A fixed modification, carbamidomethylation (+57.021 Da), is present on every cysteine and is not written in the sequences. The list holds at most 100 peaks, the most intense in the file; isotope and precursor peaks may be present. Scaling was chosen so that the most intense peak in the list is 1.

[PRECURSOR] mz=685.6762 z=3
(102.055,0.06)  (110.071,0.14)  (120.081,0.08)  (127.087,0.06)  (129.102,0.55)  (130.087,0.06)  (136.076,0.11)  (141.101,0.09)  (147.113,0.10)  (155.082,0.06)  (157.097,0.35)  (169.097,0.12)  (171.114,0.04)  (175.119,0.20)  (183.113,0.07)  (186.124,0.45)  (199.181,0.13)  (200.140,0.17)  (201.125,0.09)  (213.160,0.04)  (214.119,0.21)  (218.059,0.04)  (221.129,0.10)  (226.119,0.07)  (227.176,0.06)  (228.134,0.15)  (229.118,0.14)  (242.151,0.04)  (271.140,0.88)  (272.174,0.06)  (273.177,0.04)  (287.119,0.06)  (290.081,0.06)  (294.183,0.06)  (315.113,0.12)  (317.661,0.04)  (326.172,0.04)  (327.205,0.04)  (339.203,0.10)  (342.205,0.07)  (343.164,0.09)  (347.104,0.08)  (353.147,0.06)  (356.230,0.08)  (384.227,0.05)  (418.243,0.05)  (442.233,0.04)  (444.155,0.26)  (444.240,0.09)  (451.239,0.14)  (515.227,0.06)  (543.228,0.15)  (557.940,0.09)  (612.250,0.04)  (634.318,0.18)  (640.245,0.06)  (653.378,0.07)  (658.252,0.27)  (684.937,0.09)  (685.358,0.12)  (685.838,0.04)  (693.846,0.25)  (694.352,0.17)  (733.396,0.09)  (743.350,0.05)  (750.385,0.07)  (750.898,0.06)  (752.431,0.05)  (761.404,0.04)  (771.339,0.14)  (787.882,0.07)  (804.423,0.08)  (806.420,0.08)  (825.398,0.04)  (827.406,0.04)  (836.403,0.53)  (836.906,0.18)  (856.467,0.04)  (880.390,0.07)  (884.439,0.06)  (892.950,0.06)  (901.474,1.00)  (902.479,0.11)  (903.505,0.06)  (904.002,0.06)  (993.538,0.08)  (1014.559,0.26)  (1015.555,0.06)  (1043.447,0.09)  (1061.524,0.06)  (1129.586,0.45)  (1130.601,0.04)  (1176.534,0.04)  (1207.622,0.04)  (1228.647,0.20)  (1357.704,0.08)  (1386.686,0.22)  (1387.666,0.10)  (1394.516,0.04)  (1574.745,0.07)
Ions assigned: [(175.12, "y1 +R"), (418.24, "y3 +KD"), (634.32, "y5 +SE"), (317.66, "y5++"), (733.40, "y6 +V"), (804.42, "y7 +A"), (901.47, "y8 +P"), (451.24, "y8++"), (1014.56, "y9 +L"), (1129.59, "y10 +D"), (1228.65, "y11 +V"), (1357.70, "y12 +E"), (1574.75, "y14 +GC"), (787.88, "y14++"), (836.40, "y15++ +P"), (892.95, "y16++ +L"), (157.10, "b2 +GV"), (271.14, "b3 +N"), (384.23, "b4 +L"), (884.44, "y8-NH3"), (442.23, "y8-H2O++"), (827.41, "y15-H2O++"), (129.10, "a2"), (356.23, "a4"), (127.09, "internal-PG-CO"), (141.10, "internal-PA-CO"), (155.08, "internal-PG"), (169.10, "internal-PA"), (171.11, "internal-AV"), (186.12, "internal-VN-CO"), (200.14, "internal-NL-CO"), (201.13, "internal-EV-CO"), (214.12, "internal-VN"), (218.06, "internal-GC"), (228.13, "internal-NL"), (229.12, "internal-EV"), (290.08, "internal-CE"), (315.11, "internal-PGC"), (326.17, "internal-DLP"), (327.21, "internal-VNL"), (347.10, "internal-GCE"), (444.16, "internal-PGCE"), (543.23, "internal-PGCEV"), (658.25, "internal-PGCEVD"), (102.06, "immonium E"), (836.91, "y15++ isotope"), (902.48, "y8 isotope"), (1015.56, "y9 isotope")]
Peptide call: GVNLPGCEVDLPAVSEKDR
Estimated probability: 99%
Error: -1.7 ppm
Explained intensity: 68%
Cleavages seen: 14 of 18

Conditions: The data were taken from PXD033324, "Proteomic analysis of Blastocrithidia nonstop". Sample conditions: organism: Blastocrithidia nonstop; strain: p57; material: cells; extract: tryptic peptides (FASP). The sample was digested using trypsin. Precursors were fragmented using HCD; instrument: LTQ Orbitrap Elite.